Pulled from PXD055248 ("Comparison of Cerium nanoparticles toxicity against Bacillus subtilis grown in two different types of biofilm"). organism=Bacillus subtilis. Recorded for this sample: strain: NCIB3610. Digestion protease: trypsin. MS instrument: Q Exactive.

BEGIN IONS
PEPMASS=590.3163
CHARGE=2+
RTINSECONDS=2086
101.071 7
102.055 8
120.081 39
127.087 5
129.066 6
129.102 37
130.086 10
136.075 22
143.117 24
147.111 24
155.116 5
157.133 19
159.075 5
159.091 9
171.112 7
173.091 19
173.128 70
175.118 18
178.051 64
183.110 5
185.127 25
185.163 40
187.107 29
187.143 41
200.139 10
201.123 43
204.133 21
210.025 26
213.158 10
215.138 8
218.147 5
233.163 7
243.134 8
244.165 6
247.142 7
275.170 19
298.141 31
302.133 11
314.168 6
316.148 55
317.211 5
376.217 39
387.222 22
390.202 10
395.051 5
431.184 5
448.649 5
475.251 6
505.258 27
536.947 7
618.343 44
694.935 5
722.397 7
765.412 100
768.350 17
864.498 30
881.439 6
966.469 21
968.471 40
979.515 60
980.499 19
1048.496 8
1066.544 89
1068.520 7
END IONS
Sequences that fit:
#1 ISDVFLETAGK - 0.99
Elemental formula: C53H86N12O18; Calculated monoisotopic mass: 1178.6183 Da; Precursor error: -0.2 ppm; From protein: Uncharacterized protein YvbH (yvbH, O32245); Protein positions: 84-94; Observed mass: 1178.618 Da; Stretches of unproven order: none
Peak labels: 101.071 (internal AG-CO); 102.055 (immonium E); 120.081 (immonium F); 129.066 (internal AG); 129.102 (y1-H2O); 130.086 (y1-NH3); 147.111 (y1); 173.091 (internal TA); 173.128 (a2); 183.110 (b2-H2O); 187.107 (y2-NH3); 201.123 (b2); 204.133 (y2); 215.138 (internal LE-CO); 243.134 (internal LE); 247.142 (internal VF); 275.170 (y3); 298.141 (b3-H2O); 302.133 (internal SDV); 316.148 (b3); 376.217 (y4); 390.202 (internal FLE); 475.251 (internal DVFL); 505.258 (y5); 618.343 (y6); 765.412 (y7); 864.498 (y8); 979.515 (y9); 1066.544 (y10)